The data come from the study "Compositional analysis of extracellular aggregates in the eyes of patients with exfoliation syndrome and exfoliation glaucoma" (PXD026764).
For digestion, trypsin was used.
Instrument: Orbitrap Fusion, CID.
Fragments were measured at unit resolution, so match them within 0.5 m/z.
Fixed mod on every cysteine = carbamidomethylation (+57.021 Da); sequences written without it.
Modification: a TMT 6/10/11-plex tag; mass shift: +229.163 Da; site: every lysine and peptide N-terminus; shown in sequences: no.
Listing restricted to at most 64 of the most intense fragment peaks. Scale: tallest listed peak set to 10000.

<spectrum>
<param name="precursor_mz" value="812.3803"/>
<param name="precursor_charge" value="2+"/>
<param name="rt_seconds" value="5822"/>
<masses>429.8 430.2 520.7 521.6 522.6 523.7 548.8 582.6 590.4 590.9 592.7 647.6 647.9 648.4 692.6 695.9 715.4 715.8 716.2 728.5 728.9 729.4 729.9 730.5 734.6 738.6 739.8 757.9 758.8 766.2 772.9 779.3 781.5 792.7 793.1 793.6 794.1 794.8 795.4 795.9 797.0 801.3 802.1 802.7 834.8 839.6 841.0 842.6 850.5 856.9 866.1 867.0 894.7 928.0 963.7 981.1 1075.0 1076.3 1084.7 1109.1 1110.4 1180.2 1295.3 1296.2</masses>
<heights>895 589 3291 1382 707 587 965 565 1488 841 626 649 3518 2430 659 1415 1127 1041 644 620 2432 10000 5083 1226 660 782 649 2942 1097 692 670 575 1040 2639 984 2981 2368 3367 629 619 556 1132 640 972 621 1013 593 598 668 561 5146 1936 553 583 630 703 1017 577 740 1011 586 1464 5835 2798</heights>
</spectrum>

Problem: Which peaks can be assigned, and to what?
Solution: [(757.9, "y6+"), (928.0, "y8+ +GL"), (1075.0, "y9+ +F"), (548.8, "b3+ +DGF"), (695.9, "b4+ +F"), (866.1, "b6+ +GL"), (981.1, "b7+ +D"), (1109.1, "b8+ +Q"), (1180.2, "b9+ +A"), (1295.3, "b10+ +D"), (758.8, "y6+ M+1"), (867.0, "b6+ M+1"), (1296.2, "b10+ M+1")]

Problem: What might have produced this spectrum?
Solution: DGFFGLDQADYF
How sure: 0.99

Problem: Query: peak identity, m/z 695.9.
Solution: It is b4+ at m/z 695.9: the first 4 residues (DGFF), charge 1+.